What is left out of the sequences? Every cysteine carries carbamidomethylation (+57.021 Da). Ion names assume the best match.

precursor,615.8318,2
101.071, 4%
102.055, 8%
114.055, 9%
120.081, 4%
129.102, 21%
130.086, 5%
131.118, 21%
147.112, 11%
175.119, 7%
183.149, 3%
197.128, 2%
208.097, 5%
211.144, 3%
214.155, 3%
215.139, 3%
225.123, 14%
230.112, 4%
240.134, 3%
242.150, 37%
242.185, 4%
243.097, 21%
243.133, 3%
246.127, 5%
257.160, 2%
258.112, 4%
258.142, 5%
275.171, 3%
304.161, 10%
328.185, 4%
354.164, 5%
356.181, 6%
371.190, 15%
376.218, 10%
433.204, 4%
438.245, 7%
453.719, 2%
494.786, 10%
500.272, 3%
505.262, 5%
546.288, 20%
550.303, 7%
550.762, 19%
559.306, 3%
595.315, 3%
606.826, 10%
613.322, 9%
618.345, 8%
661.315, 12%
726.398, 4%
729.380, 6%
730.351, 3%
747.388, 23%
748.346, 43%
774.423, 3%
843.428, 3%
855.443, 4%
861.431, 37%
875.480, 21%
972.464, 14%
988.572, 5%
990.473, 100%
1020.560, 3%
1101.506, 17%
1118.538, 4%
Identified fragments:
101.071,Imm-Q
102.055,Imm-E
114.055,b1
129.102,y1-18
130.086,y1-17
147.112,y1
243.097,b2
257.160,y2-18
258.142,y2-17
275.171,y2
328.185,a3
356.181,b3
376.218,y3
438.245,y7(2+)
494.786,y8(2+)
500.272,int(ELKE)
505.262,y4
550.303,y9-18(2+)
559.306,y9(2+)
606.826,precursor-18(2+)
613.322,b5
618.345,y5
726.398,b6
729.380,y6-18
747.388,y6
855.443,b7
875.480,y7
988.572,y8
Matches: {"(+42.01)-AELKEIETQK": "fairly high, 85%"}
Mods: acetylation on the N-terminus; Molecular formula: C53H91N13O20; Monoisotopic mass: 1229.6503 Da; Share of listed intensity explained: 35%; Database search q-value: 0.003; Precursor neutral mass: 1229.649 Da; Order not shown by the fragments: none

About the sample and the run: Conditions of this sample: run type: standard; material: synthetic tryptic peptide pool. Spectra were recorded on Orbitrap Fusion ETD using HCD fragmentation. Source: synthetic peptides.